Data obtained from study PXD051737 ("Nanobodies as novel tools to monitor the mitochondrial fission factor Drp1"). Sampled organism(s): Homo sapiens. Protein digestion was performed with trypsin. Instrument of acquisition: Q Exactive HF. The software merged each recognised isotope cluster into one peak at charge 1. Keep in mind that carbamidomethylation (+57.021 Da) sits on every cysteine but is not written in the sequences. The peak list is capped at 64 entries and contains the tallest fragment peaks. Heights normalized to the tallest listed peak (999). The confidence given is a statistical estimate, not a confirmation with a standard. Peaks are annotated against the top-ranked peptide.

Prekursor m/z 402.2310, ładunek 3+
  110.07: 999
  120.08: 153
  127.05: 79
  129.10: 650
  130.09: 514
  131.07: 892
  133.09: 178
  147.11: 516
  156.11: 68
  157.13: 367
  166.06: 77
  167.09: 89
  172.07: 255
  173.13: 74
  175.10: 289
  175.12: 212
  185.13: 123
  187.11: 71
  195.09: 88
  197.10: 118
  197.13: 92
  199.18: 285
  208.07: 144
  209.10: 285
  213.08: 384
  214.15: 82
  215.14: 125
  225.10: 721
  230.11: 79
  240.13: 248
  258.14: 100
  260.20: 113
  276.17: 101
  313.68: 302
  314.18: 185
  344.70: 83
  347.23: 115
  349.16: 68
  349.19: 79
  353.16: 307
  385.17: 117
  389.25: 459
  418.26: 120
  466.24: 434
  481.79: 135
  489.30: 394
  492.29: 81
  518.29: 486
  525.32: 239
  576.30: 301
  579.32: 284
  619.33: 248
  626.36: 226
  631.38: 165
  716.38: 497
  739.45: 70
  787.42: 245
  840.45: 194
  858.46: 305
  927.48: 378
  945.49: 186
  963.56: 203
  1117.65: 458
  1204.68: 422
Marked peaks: y1 147.11; y2 260.20; y3 347.23; y4 418.26; y5 489.30; y6 626.36; y6++ 313.68; y7 739.45; y10 1117.65; b2 225.10; b3 353.16; b4 466.24; b5 579.32; b6 716.38; b7 787.42; b8 858.46; b9 945.49; y1-H2O 129.10; y1-NH3 130.09; y9-NH3 963.56; y9-H2O++ 481.79; b8-H2O 840.45; b9-H2O 927.48; a2 197.10; parent 1204.68; int HA 209.10; int AAS 230.11; int HQLI 492.29; immonium H 110.07
Proposed sequence: SHQLIHAASLK
Confidence: 99%
Mods: none | Molecular formula: C53H89N17O15 | Monoisotopic mass: 1203.6724 Da | Error: -1.0 ppm | Residues whose order the peaks leave open: none